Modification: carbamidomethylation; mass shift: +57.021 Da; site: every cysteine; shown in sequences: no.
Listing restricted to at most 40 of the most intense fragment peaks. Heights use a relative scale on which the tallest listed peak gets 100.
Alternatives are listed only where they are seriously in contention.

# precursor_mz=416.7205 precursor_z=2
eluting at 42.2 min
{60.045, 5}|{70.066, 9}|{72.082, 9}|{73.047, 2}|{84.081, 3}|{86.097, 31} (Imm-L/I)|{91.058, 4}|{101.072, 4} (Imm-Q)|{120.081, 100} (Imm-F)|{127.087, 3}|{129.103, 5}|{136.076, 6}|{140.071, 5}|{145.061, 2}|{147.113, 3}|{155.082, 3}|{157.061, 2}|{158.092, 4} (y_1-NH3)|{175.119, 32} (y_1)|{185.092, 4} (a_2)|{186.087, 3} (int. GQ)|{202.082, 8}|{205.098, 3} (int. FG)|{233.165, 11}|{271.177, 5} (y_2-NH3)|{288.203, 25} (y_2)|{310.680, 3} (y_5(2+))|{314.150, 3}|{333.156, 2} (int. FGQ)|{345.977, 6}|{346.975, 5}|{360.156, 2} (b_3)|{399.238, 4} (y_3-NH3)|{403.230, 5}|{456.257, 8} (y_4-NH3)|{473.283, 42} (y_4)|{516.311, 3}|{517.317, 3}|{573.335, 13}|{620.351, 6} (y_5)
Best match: (pyro)-QTFGQIR
Estimated confidence: 95%
Molecular formula: C37H57N11O11
Theoretical neutral mass: 831.4239 Da
Precursor mass error: +3.1 ppm
Matched intensity: 70%
Cleavages seen: 4 of 6
From protein: Tellurium resistance protein (FRAAL5064, Q0RFN7)
Precursor neutral mass: 831.426 Da

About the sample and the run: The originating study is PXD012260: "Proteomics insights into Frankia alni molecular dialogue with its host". Sample organism: Frankia alni ACN14a. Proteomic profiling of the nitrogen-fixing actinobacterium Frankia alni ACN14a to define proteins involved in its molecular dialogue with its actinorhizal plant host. For digestion, trypsin was used. Instrument = Q Exactive.